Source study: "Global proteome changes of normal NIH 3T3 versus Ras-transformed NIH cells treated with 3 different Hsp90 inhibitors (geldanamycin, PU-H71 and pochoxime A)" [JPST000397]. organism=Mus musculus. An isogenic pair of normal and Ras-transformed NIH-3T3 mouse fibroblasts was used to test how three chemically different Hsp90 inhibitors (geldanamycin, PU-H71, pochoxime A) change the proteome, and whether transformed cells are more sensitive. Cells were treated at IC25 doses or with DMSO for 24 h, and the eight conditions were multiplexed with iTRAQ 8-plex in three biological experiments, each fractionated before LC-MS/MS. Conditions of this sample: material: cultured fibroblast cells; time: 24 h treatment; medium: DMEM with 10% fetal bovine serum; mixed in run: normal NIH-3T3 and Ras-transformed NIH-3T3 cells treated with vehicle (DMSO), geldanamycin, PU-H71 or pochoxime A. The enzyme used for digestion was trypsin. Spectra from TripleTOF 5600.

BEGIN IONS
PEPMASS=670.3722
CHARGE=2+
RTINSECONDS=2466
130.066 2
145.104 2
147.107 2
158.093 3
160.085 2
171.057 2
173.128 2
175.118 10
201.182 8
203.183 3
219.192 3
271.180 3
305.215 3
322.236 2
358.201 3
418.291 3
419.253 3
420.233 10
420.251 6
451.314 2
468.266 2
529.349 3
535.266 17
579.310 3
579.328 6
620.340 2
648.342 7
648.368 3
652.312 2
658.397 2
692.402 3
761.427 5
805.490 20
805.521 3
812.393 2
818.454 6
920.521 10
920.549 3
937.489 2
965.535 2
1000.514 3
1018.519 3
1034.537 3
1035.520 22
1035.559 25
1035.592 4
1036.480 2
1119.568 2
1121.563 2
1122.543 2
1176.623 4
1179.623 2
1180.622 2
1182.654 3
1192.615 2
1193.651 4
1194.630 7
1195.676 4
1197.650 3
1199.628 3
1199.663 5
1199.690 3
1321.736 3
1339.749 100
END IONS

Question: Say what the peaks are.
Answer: [(158.093, "y1-17"), (175.118, "y1"), (271.180, "y2-17"), (358.201, "y3-17"), (420.233, "b1"), (535.266, "b2"), (579.328, "y5"), (648.342, "b3"), (692.402, "y6"), (761.427, "b4"), (805.490, "y7"), (818.454, "b5"), (920.521, "y8"), (965.535, "b6"), (1034.537, "b7-18"), (1339.749, "p")]

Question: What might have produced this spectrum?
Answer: (itraq8)-DDLLGFSLR
Confidence: 0.99

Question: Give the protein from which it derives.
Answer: Phosphoserine aminotransferase (Psat1, Q99K85), residues 214 to 222.

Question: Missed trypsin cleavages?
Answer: None present.

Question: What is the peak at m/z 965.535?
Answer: You are looking at b6 at m/z 965.535, which corresponds to the first 6 residues (DDLLGF), charge 1+.